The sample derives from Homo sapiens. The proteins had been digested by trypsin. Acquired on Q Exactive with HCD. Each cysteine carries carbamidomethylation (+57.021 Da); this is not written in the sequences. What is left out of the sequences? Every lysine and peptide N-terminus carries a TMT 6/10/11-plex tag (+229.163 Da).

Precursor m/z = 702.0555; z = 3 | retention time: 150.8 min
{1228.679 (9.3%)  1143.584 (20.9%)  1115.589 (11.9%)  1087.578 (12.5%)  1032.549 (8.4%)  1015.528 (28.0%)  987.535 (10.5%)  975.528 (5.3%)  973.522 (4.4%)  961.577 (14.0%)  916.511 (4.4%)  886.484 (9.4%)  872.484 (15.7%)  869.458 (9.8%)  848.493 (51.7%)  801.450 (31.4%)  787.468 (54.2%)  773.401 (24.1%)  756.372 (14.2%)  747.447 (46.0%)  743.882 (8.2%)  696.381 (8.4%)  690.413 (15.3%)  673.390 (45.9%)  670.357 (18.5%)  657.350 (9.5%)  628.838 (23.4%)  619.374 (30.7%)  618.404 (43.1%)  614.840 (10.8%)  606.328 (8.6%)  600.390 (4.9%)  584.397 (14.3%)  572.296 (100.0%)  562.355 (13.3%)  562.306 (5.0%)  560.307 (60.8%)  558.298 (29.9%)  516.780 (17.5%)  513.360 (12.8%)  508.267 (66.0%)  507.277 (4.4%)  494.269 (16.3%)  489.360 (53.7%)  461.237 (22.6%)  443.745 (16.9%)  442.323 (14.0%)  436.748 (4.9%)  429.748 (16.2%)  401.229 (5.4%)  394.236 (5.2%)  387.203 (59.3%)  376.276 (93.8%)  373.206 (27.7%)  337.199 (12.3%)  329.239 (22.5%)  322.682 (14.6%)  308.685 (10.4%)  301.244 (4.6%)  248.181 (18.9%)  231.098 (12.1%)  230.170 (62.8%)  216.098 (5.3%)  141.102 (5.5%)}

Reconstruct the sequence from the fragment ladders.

A neutral mass of 2103.145 Da follows from the precursor at m/z 702.0555 with charge 3+.

The y ions, taken from the C-terminus, build up from water plus a proton (19.018):
y1 376.276: +357.258 = K(+229.16)
y2 489.360: +113.084 = L/I
y3 618.404: +129.044 = E
y4 747.447: +129.043 = E
y5 848.493: +101.046 = T
y6 961.577: +113.084 = L/I
Mass difference, last y ion to MH+: 1142.57 = an unassigned stretch

b ladder as read from the N-terminus, with a proton (1.007) as the base:
b 773.401: +772.394 = an unassigned stretch
b 886.484: +113.083 = L/I
b 1015.528: +129.044 = E
b 1143.584: +128.056 = Q

That gives (772.394 Da)LEQLTEELK; these steps do not settle the rest. I and L are not distinguished.

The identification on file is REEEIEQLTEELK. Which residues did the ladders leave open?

[TMT6plex]-REEE accounts for the 772.394 gap (calc. 772.392).
Whole peptide: calculated 2103.147 Da, measured 2103.145.

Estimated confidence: very strong
Marked peaks: y1 376.28, y2 489.36, y3 618.40, y4 747.45, y5 848.49, y6 961.58, b3 2+ 322.68, b4 773.40, b4 2+ 387.20, b5 886.48, b5 2+ 443.75, b6 1015.53, b6 2+ 508.27, b7 1143.58, b7 2+ 572.30, b8 2+ 628.84, b10 2+ 743.88, y3-H2O 600.39, b4-NH3 756.37, b5-NH3 869.46, b9-H2O 2+ 670.36, a6 987.54, a7 1115.59, prec-NH3 3+ 696.38, int. TE 231.10, whole tag 230.17